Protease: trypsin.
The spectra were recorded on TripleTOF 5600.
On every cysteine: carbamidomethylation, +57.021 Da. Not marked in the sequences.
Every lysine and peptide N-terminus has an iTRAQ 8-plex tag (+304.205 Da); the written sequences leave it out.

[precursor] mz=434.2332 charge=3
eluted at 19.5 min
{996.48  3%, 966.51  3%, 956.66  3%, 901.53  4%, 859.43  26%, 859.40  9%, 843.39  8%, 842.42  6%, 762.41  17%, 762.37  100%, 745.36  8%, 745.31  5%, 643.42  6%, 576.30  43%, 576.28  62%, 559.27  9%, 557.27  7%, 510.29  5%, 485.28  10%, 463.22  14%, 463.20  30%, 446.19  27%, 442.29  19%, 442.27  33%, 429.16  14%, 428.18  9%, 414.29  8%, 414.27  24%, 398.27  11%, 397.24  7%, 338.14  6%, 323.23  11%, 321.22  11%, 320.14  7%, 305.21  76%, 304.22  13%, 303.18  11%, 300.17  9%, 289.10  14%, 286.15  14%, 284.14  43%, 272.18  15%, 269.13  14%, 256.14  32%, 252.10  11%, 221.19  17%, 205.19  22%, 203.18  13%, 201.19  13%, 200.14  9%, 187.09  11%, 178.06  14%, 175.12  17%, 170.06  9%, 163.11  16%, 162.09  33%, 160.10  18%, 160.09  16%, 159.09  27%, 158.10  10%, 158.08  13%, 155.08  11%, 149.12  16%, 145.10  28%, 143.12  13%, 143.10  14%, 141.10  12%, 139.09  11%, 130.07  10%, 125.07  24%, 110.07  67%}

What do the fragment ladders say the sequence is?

A neutral mass of 1299.678 Da follows from the precursor at m/z 434.2332 with charge 3+.

The y series is read from the C-terminus and starts from water plus a proton (19.018):
y1 175.12: +156.10 = R
y2 303.18: +128.06 = Q
y3 463.20: +160.02 = C(+57.02)
y4 576.30: +113.10 = L/I
y5 762.37: +186.07 = W
y6 859.43: +97.06 = P
MH+ minus the last y ion: 441.26 = H with the terminal +304.21

The matched peptide reads HPWICQR and has a calculated mass of 1299.681 Da. The mass differences alone cannot distinguish L from I.

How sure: secure
Marked peaks: 762.37 y(5) | 110.07 immonium H | 576.30 y(4) | 442.27 b(1) | 463.20 y(3) | 159.09 immonium W | 446.19 y(3)-NH3 | 859.43 y(6) | 175.12 y(1) | 286.15 y(2)-NH3 | 303.18 y(2) | 559.27 y(4)-NH3 | 745.36 y(5)-NH3